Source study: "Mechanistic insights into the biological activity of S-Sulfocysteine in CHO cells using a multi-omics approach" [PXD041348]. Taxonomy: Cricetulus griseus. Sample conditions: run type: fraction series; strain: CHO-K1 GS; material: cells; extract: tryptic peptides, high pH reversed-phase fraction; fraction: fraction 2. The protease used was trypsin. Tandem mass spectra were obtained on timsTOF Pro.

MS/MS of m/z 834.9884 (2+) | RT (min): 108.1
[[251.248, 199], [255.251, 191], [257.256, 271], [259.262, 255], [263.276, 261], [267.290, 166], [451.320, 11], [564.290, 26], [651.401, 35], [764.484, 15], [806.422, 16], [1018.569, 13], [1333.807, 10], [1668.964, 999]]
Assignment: (tmtpro)-SGDLEVLAEK(tmtpro) [90%]
PTMs: a TMTpro tag on the N-terminus and a TMTpro tag on K10; Molecular formula: C61[13C]14H127N13[15N]4O24; Precursor error: +1.9 ppm; Explained intensity: 45%; Bond coverage: 5 of 9; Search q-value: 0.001; Source protein: Acidic leucine-rich nuclear phosphoprotein 32 family member (Anp32a, A0A8C2QN80); Position in protein: 77-86; Species: Cricetulus griseus; Cleavage: one end was not made by the enzyme; Residues the ladder does not order: S1-D3, L4-E5, A8-E9
Fragment matches: y1 = 451.320, b3 = 564.290, y3 = 651.401, y4 = 764.484, b5 = 806.422, b7 = 1018.569, prec = 1668.964